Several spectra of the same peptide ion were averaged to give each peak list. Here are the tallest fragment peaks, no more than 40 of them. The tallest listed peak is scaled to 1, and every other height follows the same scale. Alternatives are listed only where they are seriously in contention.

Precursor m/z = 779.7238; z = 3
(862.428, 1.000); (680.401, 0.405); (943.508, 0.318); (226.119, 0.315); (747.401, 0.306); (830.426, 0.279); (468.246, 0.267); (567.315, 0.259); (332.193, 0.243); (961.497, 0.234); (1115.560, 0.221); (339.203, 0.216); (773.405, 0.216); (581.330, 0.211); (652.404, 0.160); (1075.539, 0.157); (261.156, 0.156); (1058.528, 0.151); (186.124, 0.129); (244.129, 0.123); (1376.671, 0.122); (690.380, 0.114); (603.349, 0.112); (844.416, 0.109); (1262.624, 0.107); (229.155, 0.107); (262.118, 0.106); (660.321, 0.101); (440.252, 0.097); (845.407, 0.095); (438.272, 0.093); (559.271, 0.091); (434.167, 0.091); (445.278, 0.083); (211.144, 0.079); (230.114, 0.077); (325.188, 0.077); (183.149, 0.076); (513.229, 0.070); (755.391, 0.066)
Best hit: KIDSDTLGLN(+0.98)GFNVN(+0.98)GSGTIANK
Conf.: very strong
Mods: deamidation on N10 and deamidation on N15; Chemical formula: C99H161N27O38; Order taken from the database: K1-D5, G18-T19, N22-K23
Fragment matches: 261.156: y2, 332.193: y3, 445.278: y4, 603.349: y6, 690.380: y7, 747.401: y8, 862.428: y9, 961.497: y10, 1075.539: y11, 559.271: b5, 660.321: b6, 773.405: b7, 830.426: b8, 943.508: b9, 1058.528: b10, 1115.560: b11, 1262.624: b12, 1376.671: b13, 244.129: y2-NH3, 844.416: y9-H2O, 845.407: y9-NH3, 339.203: b3-H2O, 755.391: b7-H2O, 262.118: int FN, 434.167: int N(+0.98)GFN

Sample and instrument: Organism of origin: Escherichia coli. Note that fragmentation was by HCD.